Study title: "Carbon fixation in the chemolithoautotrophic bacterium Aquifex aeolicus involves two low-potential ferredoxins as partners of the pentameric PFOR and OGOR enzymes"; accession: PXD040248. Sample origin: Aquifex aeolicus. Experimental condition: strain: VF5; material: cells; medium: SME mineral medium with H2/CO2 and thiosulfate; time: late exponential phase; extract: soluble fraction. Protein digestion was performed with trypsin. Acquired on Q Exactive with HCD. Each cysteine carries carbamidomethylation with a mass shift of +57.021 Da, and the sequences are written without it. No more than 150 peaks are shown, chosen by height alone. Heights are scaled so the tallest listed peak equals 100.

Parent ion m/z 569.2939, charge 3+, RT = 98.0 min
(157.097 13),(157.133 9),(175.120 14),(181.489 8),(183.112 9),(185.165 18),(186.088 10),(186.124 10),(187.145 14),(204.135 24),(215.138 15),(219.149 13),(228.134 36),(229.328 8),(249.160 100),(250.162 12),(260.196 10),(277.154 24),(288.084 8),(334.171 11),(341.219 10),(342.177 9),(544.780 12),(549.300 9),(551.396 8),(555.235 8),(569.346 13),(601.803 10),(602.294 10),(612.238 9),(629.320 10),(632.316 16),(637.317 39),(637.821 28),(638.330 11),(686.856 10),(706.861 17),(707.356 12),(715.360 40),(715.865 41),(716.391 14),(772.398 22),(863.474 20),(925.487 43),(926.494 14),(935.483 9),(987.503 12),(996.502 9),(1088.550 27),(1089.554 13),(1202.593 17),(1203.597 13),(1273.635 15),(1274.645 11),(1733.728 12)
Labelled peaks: y(2) (204.135), y(5) (549.300), y(8) (925.487), y(9) (1088.550), y(9)(2+) (544.780), y(10) (1202.593), y(10)(2+) (601.803), y(11) (1273.635), y(11)(2+) (637.317), y(12)(2+) (686.856), y(13)(2+) (715.360), b(2) (277.154), b(3) (334.171), y(2)-18 (186.124), y(13)-17(2+) (706.861), a(2) (249.160), int. GV (157.097), int. AN (186.088), int. GVA (228.134), int. LGVA (341.219), int. GVAN (342.177), a(2) 13C (250.162), y(11)(2+) 13C (637.821), y(13)-17(2+) 13C (707.356), y(13)(2+) 13C (715.865), y(8) 13C (926.494), y(9) 13C (1089.554), y(10) 13C (1203.597), y(11) 13C (1274.645)
Putative peptide: YLGVANYGYRPTFGK
Estimated confidence: 99%
Runners-up: none
Modifications: none
Elemental formula: C81H116N20O21
Theoretical neutral mass: 1704.8624 Da
Error: -1.5 ppm
Bond coverage: 8 of 14
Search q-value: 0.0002
From protein: Riboflavin biosynthesis protein (ribF, O66535)
Location: 243-257
Neutral mass: 1704.860 Da
Order taken from the database: Y1-L2, G8-R10, P11-F13, G14-K15